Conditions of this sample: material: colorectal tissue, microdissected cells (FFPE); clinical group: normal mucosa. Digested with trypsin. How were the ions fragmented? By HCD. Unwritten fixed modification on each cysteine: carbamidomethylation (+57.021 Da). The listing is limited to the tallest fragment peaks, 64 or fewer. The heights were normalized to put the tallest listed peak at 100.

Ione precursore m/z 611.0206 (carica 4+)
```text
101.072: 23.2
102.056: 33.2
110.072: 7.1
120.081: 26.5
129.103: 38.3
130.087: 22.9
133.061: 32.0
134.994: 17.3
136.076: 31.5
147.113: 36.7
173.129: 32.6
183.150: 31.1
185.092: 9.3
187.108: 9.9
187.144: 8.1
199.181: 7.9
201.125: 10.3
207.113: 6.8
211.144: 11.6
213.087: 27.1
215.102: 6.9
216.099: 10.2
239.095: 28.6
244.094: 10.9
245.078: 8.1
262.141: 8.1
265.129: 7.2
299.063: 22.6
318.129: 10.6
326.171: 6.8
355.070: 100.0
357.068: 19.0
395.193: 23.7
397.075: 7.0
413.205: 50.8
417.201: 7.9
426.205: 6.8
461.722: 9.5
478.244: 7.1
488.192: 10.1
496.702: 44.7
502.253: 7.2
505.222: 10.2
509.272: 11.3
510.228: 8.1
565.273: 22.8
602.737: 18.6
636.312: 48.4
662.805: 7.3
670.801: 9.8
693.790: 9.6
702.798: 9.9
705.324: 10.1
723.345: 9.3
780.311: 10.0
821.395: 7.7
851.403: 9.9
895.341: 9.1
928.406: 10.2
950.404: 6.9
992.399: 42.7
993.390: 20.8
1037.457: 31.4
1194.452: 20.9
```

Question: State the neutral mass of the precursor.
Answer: The calculation (m/z − 1.00728) × 4 returns 2440.053 Da.

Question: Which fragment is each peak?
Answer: 147.11 [y1 +K] | 262.14 [y2 +D] | 505.22 [y4 +NE] | 780.31 [y6 +QM(ox)] | 895.34 [y7 +D] | 992.40 [y8 +P] | 496.70 [y8²⁺] | 1194.45 [y10 +SD] | 702.80 [y12²⁺ +PL] | 478.24 [b4] | 565.27 [b5 +S] | 636.31 [b6 +A] | 723.35 [b7 +S] | 851.40 [b8 +Q] | 426.21 [b8²⁺] | 461.72 [b9²⁺ +A] | 1037.46 [b10 +D] | 129.10 [y1-H2O] | 130.09 [y1-NH3] | 488.19 [y4-NH3] | 928.41 [y8-CH4SO] | 670.80 [y12-CH4SO²⁺] | 693.79 [y12-H2O²⁺] | 705.32 [b7-H2O] | 417.20 [b8-H2O²⁺] | 510.23 [b10-H2O²⁺] | 326.17 [internal-DPL] | 413.21 [internal-DPLS] | 101.07 [imm Q] | 102.06 [imm E] | 120.08 [imm F]

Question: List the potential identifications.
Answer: SRSFSASQADPLSDPDQM(ox)NEDK (high, 99%)